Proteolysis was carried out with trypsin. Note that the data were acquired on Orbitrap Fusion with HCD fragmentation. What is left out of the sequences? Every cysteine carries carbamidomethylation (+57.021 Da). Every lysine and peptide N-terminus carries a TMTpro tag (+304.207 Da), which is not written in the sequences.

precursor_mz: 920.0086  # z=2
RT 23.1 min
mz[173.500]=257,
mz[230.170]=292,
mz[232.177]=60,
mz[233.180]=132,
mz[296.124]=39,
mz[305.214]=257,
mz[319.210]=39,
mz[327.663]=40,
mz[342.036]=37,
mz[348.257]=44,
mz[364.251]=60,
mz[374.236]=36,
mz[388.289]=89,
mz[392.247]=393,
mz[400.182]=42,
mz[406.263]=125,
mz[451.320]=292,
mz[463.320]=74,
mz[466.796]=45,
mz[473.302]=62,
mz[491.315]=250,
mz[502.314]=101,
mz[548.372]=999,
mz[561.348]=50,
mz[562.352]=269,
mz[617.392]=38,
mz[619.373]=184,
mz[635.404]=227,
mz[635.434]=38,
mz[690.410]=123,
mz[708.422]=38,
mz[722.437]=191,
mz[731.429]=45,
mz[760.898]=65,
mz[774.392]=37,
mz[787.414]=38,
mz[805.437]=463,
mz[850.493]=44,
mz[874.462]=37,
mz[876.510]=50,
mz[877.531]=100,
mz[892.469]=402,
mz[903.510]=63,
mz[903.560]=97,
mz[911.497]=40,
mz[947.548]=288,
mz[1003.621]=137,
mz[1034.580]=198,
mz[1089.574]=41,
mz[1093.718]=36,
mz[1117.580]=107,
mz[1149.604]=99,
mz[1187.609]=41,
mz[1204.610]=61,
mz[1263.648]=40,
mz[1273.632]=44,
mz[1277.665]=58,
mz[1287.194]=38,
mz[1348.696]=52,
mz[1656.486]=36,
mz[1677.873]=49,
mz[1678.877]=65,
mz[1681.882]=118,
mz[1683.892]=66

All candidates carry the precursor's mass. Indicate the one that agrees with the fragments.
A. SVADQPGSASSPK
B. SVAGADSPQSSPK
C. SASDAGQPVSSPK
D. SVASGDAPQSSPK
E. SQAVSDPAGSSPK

B

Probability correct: 99%
Explained peaks: 451.320 -> y1 | 548.372 -> y2 | 635.404 -> y3 | 722.437 -> y4 | 850.493 -> y5 | 947.548 -> y6 | 1034.580 -> y7 | 1149.604 -> y8 | 1277.665 -> y10 | 1348.696 -> y11 | 392.247 -> b1 | 491.315 -> b2 | 562.352 -> b3 | 619.373 -> b4 | 690.410 -> b5 | 805.437 -> b6 | 892.469 -> b7 | 1117.580 -> b9 | 1204.610 -> b10 | 617.392 -> y3-H2O | 473.302 -> b2-H2O | 874.462 -> b7-H2O | 1273.632 -> b11-H2O | 364.251 -> a1 | 463.320 -> a2 | 911.497 -> precursor-NH3^2+ | 400.182 -> internal-SPQS | 305.214 -> tag ion